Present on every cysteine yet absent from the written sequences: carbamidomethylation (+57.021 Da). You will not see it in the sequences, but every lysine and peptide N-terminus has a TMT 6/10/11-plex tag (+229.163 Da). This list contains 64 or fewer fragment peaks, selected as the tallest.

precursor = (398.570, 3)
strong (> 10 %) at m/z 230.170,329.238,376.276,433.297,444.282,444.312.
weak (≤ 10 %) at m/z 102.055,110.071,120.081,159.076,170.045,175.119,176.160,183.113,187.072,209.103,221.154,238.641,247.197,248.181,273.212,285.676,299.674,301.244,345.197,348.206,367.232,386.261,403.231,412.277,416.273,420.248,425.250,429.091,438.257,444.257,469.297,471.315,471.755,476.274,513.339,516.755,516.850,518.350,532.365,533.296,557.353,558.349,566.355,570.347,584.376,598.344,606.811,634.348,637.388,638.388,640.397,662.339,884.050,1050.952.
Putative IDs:
1. VM(+15.99)GEVGK [99%]
Formula: C46[13C]8H94N10[15N]2O15S
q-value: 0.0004
From protein: ATP-citrate synthase (Acly, P16638)
Taxon: Rattus norvegicus
Fragment ions: 376.276 = y1, 433.297 = y2, 532.365 = y3, 329.238 = b1, 476.274 = b2, 533.296 = b3, 662.339 = b4, 416.273 = y2-NH3, 412.277 = b2-CH4SO, 469.297 = b3-CH4SO, 598.344 = b4-CH4SO, 301.244 = a1, 102.055 = Imm-E, 230.170 = cleaved tag

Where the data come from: Derived from Rattus norvegicus. The protease used was trypsin. Instrument for these spectra: LTQ Orbitrap Elite.